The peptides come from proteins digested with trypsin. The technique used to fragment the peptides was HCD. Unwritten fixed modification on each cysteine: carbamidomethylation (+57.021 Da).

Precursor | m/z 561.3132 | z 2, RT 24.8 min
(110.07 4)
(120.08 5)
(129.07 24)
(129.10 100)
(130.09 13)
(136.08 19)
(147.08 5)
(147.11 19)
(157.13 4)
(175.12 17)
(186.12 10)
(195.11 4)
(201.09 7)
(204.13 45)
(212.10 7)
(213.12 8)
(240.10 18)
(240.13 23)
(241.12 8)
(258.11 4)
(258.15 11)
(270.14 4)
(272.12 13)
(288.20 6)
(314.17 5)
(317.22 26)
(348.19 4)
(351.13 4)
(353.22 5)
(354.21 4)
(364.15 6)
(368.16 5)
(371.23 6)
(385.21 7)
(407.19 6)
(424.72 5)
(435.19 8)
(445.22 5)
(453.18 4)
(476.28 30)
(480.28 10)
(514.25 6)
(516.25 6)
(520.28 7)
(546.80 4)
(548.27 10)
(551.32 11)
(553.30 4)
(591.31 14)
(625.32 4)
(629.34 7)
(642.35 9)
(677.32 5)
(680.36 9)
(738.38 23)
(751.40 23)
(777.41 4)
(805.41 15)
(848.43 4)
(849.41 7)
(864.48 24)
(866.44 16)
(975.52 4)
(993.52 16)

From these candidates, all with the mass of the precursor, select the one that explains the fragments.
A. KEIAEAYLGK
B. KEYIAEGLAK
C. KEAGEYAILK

Choice A (KEIAEAYLGK). Matched b and y ion counts: 14 for A, 5 for B and 5 for C.

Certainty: 99%
Matched peaks:
129.10 → y1-H2O
130.09 → y1-NH3
136.08 → imm(Y)
147.11 → y1
186.12 → y2-H2O
201.09 → AE internal
204.13 → y2
240.13 → b2-H2O
241.12 → b2-NH3
258.15 → b2
272.12 → AEA internal
314.17 → EIA internal
317.22 → y3
348.19 → AYL internal
353.22 → b3-H2O
354.21 → b3-NH3
364.15 → EAY internal
371.23 → b3
385.21 → IAEA internal
435.19 → AEAY internal
480.28 → y4
551.32 → y5
553.30 → b5-H2O
625.32 → b6-NH3
642.35 → b6
680.36 → y6
751.40 → y7
777.41 → a7
805.41 → b7
864.48 → y8
975.52 → b9
993.52 → y9